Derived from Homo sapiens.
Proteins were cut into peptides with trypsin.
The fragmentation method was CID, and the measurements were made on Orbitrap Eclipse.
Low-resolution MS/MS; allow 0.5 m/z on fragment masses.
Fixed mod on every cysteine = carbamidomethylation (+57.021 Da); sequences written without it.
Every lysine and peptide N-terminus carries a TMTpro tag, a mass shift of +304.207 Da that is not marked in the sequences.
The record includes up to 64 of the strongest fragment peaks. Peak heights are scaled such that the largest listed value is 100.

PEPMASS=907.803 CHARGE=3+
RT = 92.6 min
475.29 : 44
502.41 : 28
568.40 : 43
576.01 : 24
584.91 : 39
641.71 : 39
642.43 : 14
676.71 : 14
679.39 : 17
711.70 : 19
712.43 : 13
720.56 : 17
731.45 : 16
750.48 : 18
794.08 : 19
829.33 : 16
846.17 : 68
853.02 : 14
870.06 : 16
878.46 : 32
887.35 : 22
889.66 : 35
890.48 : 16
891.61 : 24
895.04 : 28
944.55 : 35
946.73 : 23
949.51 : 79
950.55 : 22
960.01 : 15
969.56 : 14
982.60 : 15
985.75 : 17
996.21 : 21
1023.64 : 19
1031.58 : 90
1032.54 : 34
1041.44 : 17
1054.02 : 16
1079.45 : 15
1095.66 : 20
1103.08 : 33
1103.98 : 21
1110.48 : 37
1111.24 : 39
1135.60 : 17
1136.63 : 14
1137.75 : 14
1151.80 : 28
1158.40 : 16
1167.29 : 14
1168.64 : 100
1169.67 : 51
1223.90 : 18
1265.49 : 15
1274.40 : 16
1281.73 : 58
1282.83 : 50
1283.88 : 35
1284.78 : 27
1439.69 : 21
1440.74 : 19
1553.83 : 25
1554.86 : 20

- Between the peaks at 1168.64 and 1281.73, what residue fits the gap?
  The residue matching the gap of 113.09 is leucine or isoleucine (L/I), residue mass 113.08.

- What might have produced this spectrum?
    DSATAQAWFSAIHSNVNDLLTR 0.99

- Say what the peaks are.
  1168.64 (y(10)), 1031.58 (y(9)), 949.51 (b(7)), 846.17 (b(13)^2), 1281.73 (y(11)), 1169.67 (y(10) isotope), 1282.83 (y(11) isotope), 584.91 (y(10)^2), 641.71 (y(11)^2), 1110.48 (b(18)^2), 944.55 (y(8)), 889.66 (b(14)^2), 1032.54 (y(9) isotope), 878.46 (b(6)), 1151.80 (y(21)^2), 502.41 (y(4)), 1553.83 (b(12)), 946.73 (b(15)^2), 950.55 (b(7) isotope), 887.35 (y(15)^2), 1439.69 (y(13)), 996.21 (b(16)^2), 1554.86 (b(12) isotope), 794.08 (y(14)^2), 1223.90 (b(20)^2), 750.48 (b(5)), 720.56 (y(13)^2), 679.39 (b(4)), 1135.60 (b(8)), 1274.40 (b(21)^2), 731.45 (y(6)), 1167.29 (b(19)^2), 1136.63 (b(8) isotope)

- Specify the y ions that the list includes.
  y4, y6, y8, y9, y10, y11, y13, y14, y15 and y21.

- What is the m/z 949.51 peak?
  Peak at m/z 949.51, assigned b(7): the first 7 residues (DSATAQA), charge 1+.